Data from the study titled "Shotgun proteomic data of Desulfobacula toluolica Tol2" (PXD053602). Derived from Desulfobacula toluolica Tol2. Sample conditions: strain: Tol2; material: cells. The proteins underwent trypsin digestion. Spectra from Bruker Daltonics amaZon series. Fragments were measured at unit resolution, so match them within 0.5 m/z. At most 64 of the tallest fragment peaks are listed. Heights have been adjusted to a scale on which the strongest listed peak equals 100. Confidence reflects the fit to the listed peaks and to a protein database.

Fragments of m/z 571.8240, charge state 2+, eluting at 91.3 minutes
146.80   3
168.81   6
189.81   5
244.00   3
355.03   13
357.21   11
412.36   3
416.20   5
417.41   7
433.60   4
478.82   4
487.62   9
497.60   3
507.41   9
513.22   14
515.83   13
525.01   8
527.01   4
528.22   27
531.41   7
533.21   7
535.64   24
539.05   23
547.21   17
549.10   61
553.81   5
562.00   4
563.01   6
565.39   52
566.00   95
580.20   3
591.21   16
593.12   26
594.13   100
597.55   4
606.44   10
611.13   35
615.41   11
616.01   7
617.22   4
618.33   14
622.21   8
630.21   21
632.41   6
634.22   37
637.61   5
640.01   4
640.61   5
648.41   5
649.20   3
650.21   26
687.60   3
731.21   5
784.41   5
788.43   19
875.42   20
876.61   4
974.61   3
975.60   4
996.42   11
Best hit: APVSGIAMGLVK, probability 0.99
PTMs: none | Molecular formula: C51H91N13O14S | Theoretical neutral mass: 1141.6529 Da | Mass error: -17.0 ppm | Share of listed intensity explained: 14% | Bond coverage: 8 of 11 | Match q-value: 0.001 | Taxon: Desulfobacula toluolica | Measured neutral mass: 1141.633 Da | Stretches of unproven order: A1-P2, G5-I6, L10-V11
Explained peaks: {"y9+": 875.42, "y8+": 788.43, "y5+": 547.21, "y6+": 618.33, "b4+": 355.03, "b11+": 996.42, "y10++": 487.62, "b9+": 784.41, "y4+": 416.20, "y9+ M+1": 876.61, "y10+": 974.61}